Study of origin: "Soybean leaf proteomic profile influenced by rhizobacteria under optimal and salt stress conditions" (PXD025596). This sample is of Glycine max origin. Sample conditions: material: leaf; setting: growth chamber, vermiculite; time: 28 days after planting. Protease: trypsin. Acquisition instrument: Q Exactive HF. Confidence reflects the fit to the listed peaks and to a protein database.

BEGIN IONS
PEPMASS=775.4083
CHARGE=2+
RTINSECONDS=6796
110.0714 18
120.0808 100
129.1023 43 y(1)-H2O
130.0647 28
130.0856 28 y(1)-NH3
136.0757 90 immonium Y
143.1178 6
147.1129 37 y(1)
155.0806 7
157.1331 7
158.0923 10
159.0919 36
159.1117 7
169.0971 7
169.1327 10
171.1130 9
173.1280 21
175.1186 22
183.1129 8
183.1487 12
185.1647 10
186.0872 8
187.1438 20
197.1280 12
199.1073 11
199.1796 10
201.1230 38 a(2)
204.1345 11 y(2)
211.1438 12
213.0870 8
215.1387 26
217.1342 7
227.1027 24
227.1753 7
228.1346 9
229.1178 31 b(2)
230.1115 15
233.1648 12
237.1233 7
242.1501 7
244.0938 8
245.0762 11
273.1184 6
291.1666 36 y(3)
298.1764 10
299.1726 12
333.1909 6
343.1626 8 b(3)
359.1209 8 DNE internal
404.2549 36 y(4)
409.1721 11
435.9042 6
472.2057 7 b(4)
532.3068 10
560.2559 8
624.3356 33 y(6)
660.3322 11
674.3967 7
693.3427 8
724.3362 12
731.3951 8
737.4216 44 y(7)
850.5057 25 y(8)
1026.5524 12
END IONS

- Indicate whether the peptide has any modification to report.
  No, none.

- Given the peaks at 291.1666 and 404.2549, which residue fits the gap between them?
  The spacing of 113.0883 matches leucine or isoleucine (L/I), whose residue mass is 113.0841.

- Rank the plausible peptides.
  - LDNEDLILGYISGK: 0.99

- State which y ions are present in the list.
  y1, y2, y3, y4, y6, y7 and y8.

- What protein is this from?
  Translation initiation factor IF-1, chloroplastic (infA, Q94KR7), residues 87 to 100 (shared; other genes: 1).